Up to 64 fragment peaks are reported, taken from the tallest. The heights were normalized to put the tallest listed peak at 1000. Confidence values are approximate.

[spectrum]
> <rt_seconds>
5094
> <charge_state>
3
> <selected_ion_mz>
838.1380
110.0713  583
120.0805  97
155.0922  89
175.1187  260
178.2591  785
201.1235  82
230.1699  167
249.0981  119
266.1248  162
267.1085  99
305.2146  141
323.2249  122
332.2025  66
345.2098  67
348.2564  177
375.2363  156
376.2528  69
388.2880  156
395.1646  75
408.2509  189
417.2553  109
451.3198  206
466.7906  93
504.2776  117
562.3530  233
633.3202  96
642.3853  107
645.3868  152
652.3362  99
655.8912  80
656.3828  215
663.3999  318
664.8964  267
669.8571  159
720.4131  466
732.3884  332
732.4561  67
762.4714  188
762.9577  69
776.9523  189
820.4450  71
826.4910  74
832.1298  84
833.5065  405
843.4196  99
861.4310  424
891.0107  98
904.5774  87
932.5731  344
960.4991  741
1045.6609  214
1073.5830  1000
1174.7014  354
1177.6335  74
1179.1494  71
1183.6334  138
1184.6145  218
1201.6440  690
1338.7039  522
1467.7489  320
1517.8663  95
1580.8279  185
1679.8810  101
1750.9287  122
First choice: K[TMTpro]ETVAVLEHQLVEVEETVR
Confidence in the match: 0.60
Lower-ranked matches: EK[TMTpro]TVAVLEHQLVEVEETVR, probability 0.10; other, probability 0.30
Two adjacent residues could be the other way round.
Fragment assignments (best match):
mz,ion
110.07,imm H
175.12,y1
201.12,internal TV
249.10,internal EH-H2O
266.12,internal HQ
267.11,internal EH
305.21,cleaved tag
332.20,b3++
375.24,y3
395.16,internal EHQ
408.25,b5-H2O++
417.26,b5++
466.79,b6++
504.28,y4
562.35,b2
633.32,y5
645.39,b3-H2O
656.38,b9++
663.40,b3
669.86,y11++
720.41,b10++
732.39,y6
762.47,b4
776.95,b11++
826.49,b12++
832.13,parent-H2O+++
833.51,b5
843.42,y7-H2O
861.43,y7
891.01,b13++
904.58,a6
932.57,b6
960.50,y8
1045.66,b7
1073.58,y9
1174.70,b8
1183.63,y10-H2O
1184.61,y10-NH3
1201.64,y10
1338.70,y11
1467.75,y12
1580.83,y13
1750.93,y15

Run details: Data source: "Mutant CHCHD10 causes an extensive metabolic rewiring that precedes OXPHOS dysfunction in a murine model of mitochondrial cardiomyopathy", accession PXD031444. The sample under study is from Mus musculus. Sample details: material: heart. The digestion used trypsin. Fragmentation: HCD; instrument: Orbitrap Fusion Lumos.